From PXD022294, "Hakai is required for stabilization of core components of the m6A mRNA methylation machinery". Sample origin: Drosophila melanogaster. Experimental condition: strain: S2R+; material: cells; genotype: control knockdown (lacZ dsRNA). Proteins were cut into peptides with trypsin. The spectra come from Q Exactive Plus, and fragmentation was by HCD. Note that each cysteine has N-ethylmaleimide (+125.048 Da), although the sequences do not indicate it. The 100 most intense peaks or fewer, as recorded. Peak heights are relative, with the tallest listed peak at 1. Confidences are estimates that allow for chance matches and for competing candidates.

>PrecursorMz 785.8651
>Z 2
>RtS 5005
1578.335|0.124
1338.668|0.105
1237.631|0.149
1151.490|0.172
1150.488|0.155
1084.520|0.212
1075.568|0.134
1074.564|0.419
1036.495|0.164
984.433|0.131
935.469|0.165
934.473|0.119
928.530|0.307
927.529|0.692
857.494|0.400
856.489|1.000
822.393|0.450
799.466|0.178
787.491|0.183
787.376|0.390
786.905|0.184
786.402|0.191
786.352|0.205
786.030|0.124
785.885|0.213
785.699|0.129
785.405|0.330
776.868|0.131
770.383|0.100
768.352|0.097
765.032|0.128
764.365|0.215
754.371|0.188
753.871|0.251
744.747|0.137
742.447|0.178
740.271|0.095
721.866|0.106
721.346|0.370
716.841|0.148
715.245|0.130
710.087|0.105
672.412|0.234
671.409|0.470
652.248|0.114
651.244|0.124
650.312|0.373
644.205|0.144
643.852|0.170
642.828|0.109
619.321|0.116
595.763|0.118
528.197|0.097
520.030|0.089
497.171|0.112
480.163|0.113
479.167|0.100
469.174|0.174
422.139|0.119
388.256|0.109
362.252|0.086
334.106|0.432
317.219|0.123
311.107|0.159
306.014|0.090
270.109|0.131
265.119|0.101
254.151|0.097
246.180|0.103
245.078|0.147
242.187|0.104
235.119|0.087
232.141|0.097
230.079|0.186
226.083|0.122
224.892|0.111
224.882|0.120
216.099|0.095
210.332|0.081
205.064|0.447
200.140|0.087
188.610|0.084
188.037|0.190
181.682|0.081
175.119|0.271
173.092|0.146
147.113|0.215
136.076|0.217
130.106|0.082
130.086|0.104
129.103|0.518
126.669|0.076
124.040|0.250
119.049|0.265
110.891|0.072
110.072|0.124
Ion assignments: 129.103 (y1-H2O), 130.086 (y1-NH3), 130.106 (y1-H2O iso1), 136.076 (imm(Y)), 147.113 (y1), 205.064 (b2), 246.180 (y2), 270.109 (b3-CH4SO), 317.219 (y3), 334.106 (b3), 388.256 (y4), 469.174 (a4), 497.171 (b4), 619.321 (y13++), 644.205 (b5), 651.244 (b6-CH4SO), 671.409 (y7), 672.412 (y7 iso1), 715.245 (b6), 742.447 (y8), 753.871 (precursor-CH4SO++), 754.371 (precursor-CH4SO++ iso1), 776.868 (precursor-H2O++), 799.466 (y9), 856.489 (y10), 857.494 (y10 iso1), 927.529 (y11), 928.530 (y11 iso1), 1074.564 (y12), 1075.568 (y12 iso1), 1237.631 (y13)
Call: GM(ox)EYM(ox)AGGAPSVAAVK
Probability correct: 99%
Molecular formula: C66H107N17O23S2
Calculated mass: 1569.7167 Da
Error: -0.7 ppm
Explained intensity: 45%
Backbone bonds with an ion: 12 of 15
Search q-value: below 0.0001
Precursor neutral mass: 1569.716 Da